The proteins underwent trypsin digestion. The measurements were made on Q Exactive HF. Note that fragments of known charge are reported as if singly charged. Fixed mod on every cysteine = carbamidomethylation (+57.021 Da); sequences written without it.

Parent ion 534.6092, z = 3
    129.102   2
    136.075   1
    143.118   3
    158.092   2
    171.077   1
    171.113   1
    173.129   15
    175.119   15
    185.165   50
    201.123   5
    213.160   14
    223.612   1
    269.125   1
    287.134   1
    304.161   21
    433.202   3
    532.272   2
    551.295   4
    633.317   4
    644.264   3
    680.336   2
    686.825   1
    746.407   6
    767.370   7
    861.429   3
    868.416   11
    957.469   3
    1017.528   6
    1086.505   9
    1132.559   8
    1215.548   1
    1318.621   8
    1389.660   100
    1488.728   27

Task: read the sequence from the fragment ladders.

The uncharged mass of the precursor at m/z 534.6092 (3+) is 1600.806 Da.

y fragments, read from the C-terminus, starting with one water and one proton (19.018):
y1 175.119: +156.101 = R
y2 304.161: +129.042 = E
y3 433.202: +129.041 = E
y4 532.272: +99.070 = V
y5 633.317: +101.045 = T
y6 746.407: +113.090 = L/I
y7 861.429: +115.022 = D
y8 1017.528: +156.099 = R
y9 1132.559: +115.031 = D
y? 1318.621: +186.062 = maybe W, or A + D, or E + G; order not shown
y? 1389.660: +71.039 = A
y? 1488.728: +99.068 = V
Last y -> MH+ (whole peptide): 113.09 = L/I

Result: LVA<gap 186.062>DRDLTVEER, incomplete where a mass is shown. Read L as L or I.

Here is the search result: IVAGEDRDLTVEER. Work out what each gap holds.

GE accounts for the 186.062 gap (calc. 186.064).
The whole peptide comes to 1600.806 Da, against 1600.806 measured.

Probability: 0.99
Peak labels: int(VA-28) = 143.12, y1-17 = 158.09, int(VA) = 171.11, int(TV-28) = 173.13, y1 = 175.12, a2 = 185.17, int(TV) = 201.12, b2 = 213.16, y2-17 = 287.13, y2 = 304.16, y3 = 433.20, y4 = 532.27, y5 = 633.32, y12-17^2 = 686.83, y6 = 746.41, y7 = 861.43, y8 = 1017.53, y9 = 1132.56, y11 = 1318.62, y12 = 1389.66, y13 = 1488.73